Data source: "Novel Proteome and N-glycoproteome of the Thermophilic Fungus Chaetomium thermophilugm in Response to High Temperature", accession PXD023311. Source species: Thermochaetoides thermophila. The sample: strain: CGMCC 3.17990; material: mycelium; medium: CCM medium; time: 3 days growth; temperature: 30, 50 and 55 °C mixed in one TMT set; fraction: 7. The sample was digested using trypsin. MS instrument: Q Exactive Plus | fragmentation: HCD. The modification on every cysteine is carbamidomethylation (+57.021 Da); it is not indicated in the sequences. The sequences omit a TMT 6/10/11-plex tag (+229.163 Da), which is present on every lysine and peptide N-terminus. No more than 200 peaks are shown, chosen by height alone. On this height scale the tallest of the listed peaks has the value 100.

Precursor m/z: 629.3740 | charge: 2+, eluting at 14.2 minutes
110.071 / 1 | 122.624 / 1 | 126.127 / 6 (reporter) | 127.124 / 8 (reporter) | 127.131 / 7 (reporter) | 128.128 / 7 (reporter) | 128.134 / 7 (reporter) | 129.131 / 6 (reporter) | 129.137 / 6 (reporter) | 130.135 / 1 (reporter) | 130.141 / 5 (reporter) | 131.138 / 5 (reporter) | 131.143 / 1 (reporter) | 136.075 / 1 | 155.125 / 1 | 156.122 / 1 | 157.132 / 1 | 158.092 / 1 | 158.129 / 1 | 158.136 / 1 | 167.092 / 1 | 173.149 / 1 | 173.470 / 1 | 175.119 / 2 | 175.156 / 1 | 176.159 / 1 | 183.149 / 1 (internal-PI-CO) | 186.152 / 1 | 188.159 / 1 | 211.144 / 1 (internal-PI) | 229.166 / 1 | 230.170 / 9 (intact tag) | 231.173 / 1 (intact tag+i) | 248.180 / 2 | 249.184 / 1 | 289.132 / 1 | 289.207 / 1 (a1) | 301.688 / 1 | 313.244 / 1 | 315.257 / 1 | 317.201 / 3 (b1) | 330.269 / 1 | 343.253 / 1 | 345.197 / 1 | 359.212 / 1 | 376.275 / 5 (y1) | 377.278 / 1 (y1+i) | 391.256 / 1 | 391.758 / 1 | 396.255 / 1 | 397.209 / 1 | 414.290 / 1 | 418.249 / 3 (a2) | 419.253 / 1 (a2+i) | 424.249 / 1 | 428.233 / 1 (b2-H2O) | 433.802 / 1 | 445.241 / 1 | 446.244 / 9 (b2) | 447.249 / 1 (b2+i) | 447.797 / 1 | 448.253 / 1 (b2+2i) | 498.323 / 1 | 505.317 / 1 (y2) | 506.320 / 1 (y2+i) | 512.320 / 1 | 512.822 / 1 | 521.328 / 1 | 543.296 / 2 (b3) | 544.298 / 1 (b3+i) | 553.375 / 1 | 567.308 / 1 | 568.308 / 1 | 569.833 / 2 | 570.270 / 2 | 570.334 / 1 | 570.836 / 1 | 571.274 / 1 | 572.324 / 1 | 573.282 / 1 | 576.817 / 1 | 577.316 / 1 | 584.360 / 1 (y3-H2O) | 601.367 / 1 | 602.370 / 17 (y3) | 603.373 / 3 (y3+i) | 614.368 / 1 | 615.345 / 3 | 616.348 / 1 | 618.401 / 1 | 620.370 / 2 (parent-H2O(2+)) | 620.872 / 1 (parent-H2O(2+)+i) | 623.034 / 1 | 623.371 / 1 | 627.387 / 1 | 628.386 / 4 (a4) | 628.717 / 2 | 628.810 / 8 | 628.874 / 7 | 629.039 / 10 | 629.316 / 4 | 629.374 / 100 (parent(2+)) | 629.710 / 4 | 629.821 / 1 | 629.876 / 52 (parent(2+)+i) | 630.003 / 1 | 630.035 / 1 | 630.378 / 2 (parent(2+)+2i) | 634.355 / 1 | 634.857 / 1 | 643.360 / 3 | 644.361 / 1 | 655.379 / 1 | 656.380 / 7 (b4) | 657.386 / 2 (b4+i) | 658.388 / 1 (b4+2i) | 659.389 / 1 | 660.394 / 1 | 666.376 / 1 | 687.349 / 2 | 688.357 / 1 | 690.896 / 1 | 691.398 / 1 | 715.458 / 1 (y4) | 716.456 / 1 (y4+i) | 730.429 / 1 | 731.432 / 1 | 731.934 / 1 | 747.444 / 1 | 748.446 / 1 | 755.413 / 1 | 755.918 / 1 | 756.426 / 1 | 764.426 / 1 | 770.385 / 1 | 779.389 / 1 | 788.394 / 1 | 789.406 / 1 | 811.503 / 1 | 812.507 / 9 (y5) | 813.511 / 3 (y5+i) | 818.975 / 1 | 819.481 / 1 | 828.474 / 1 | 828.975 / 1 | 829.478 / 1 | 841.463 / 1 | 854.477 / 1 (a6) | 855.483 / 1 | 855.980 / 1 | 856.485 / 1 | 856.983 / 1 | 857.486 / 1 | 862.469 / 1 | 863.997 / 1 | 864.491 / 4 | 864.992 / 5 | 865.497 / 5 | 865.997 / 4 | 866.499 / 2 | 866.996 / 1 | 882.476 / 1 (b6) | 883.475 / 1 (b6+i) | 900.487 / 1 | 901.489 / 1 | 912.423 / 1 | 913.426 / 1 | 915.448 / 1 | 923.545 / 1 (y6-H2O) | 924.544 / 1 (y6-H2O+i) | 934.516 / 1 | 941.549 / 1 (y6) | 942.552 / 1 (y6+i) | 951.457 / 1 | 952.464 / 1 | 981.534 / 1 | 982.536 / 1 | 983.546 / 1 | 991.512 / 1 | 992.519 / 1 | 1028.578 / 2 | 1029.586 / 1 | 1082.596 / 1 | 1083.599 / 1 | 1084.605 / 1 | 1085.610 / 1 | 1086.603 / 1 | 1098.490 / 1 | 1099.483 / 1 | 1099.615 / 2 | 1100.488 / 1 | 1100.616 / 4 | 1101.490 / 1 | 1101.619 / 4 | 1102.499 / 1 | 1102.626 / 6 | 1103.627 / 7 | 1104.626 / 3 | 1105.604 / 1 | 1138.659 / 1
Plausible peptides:
- SEPIPEK: very strong, 99%
Modified residues: only the fixed ones; Chemical formula: C51[13C]8H98N10[15N]2O17; Calculated monoisotopic mass: 1256.7382 Da; Mass error: -3.8 ppm; Explained intensity: 67%; Protein match: Protein disulfide-isomerase (CTHT_0067360, G0SGS2); Organism: Chaetomium thermophilum; Precursor neutral mass: 1256.733 Da; Order not shown by the fragments: none
Apparently also in the isolation window: DVQDTYMR [z=2] - 175.119 (y1); 570.270 (y4); 572.324 (b3); 687.349 (b4); 788.394 (b5); 912.423 (y7); 951.457 (b6)